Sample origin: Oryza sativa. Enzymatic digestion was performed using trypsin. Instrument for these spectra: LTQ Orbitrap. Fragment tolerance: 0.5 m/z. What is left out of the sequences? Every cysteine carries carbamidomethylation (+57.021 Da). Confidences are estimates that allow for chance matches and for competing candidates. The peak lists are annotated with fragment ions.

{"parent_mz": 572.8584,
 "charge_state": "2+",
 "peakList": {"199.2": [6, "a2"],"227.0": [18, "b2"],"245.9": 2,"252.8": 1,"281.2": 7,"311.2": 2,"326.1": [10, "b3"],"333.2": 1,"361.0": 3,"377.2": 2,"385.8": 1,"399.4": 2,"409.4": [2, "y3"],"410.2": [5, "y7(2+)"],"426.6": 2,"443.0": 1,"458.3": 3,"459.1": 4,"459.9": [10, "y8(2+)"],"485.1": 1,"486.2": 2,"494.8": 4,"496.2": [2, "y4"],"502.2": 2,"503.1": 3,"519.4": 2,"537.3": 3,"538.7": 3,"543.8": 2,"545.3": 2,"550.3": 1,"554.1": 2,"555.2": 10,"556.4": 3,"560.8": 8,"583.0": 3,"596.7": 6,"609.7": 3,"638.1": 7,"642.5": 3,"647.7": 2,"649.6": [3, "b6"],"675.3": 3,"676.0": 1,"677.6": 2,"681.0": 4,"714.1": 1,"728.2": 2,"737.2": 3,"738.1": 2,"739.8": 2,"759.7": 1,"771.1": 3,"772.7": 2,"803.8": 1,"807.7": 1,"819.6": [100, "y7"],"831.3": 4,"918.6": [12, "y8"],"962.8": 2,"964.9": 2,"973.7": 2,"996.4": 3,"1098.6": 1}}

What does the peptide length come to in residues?
Residue count: 10.

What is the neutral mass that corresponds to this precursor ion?
First m/z − 1.00728, then × 2: 1143.702 Da.

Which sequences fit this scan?
LLVPLISAYR
Assignment confidence: confident, 99%

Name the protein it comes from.
Annexin (Os06g0221200, Q67VZ1), residues 150 to 159; number of other genes with the same peptide: 1.

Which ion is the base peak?
You are looking at y7 at m/z 819.6, which corresponds to the last 7 residues (PLISAYR), charge 1+.